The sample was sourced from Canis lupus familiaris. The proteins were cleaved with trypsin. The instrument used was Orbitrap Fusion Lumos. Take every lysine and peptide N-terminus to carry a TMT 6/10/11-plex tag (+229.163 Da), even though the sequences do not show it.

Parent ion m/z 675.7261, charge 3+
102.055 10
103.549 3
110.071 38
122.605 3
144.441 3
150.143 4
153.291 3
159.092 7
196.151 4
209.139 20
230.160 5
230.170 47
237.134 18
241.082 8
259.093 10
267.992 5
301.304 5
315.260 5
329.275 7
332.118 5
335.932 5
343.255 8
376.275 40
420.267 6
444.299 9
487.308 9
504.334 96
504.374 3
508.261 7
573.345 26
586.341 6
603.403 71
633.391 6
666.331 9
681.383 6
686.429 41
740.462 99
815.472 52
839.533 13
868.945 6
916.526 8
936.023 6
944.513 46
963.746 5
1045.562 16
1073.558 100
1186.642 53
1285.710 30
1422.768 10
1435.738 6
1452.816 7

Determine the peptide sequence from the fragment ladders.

Precursor m/z 675.7261, charge 3+, neutral mass 2024.156 Da.

y ions: C-terminus first, starting mass water plus a proton (19.018):
y1 376.275: +357.257 = K(+229.16)
y2 504.334: +128.059 = Q
y3 603.403: +99.069 = V
y4 740.462: +137.059 = H
y5 839.533: +99.071 = V
y? 1452.816: +613.283 = an unresolved gap
The gap from the last y ion to the whole peptide (MH+) is 572.35, which corresponds to an unresolved gap

b series | from N-terminus | start H+ (1.007):
b1 343.255: +342.248 = L/I with the terminal +229.16
b2 444.299: +101.044 = T
b3 573.345: +129.046 = E
b4 686.429: +113.084 = L/I
b5 815.472: +129.043 = E
b6 944.513: +129.041 = E
b7 1073.558: +129.045 = E
b8 1186.642: +113.084 = L/I
b9 1285.710: +99.068 = V
b10 1422.768: +137.058 = H
Delta mass, final b ion to full peptide (MH+ minus water): 584.39 = an unresolved gap

Peptide: ITELEEELVHVQK | calculated mass: 2024.156 Da. Caveat: nothing in these steps tells L from I.

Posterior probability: 0.99
Fragment assignments:
102.055,E immonium
110.071,H immonium
209.139,internal VH-28
230.170,intact tag
237.134,internal VH
241.082,internal EE-18
259.093,internal EE
315.260,a1
343.255,b1
376.275,y1
420.267,y5^2+
444.299,b2
487.308,y2-17
504.334,y2
573.345,b3
603.403,y3
686.429,b4
740.462,y4
815.472,b5
839.533,y5
944.513,b6
1045.562,a7
1073.558,b7
1186.642,b8
1285.710,b9
1422.768,b10
1452.816,y10